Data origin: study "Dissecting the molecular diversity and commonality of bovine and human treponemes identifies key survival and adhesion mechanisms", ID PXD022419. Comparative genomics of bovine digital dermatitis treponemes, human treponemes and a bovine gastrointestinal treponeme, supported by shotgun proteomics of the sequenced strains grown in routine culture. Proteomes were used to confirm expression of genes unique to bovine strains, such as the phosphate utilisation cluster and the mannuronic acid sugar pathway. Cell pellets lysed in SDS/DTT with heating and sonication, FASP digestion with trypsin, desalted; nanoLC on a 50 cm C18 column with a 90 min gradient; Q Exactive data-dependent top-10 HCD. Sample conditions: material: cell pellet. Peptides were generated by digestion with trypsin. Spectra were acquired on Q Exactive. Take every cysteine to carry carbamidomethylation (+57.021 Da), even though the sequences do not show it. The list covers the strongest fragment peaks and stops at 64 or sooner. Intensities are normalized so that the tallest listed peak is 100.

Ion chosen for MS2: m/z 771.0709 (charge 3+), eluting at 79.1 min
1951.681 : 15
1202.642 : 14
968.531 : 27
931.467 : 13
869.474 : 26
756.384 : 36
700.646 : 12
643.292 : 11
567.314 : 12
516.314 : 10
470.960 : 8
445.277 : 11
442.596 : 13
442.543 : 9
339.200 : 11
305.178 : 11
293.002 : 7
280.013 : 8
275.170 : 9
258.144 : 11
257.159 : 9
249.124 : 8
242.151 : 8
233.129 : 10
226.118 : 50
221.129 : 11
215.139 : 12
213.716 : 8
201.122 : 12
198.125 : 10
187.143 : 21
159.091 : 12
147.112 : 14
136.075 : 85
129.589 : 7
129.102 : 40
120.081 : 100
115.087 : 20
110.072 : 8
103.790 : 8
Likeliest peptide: IIERDEIVYAFTDMVAAVQK
Assignment confidence: good, 90%
Other candidates: none in contention
Modifications: none | Molecular formula: C104H167N25O32S | Mass error: -0.9 ppm | Bonds covered: 8 of 19 | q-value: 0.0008 | Protein match: phenylalanine--tRNA ligase (HMPREF9195_00394, A0AA87TFL4) | Protein positions: 191-210 | Observed mass: 2310.191 Da | Order not fixed by the main ion series: I1-E6, Y9-A10, F11-V15, A17-V18
Peak labels:
m/z 120.081: imm. F
m/z 136.075: imm. Y
m/z 129.102: y(1)-H2O
m/z 756.384: b(6)
m/z 968.531: b(8)
m/z 869.474: b(7)
m/z 147.112: y(1)
m/z 1202.642: b(10)
m/z 221.129: int FT-CO
m/z 445.277: y(4)
m/z 258.144: y(2)-NH3
m/z 516.314: y(5)
m/z 275.170: y(2)
m/z 257.159: y(2)-H2O
m/z 242.151: int VAA
m/z 249.124: int FT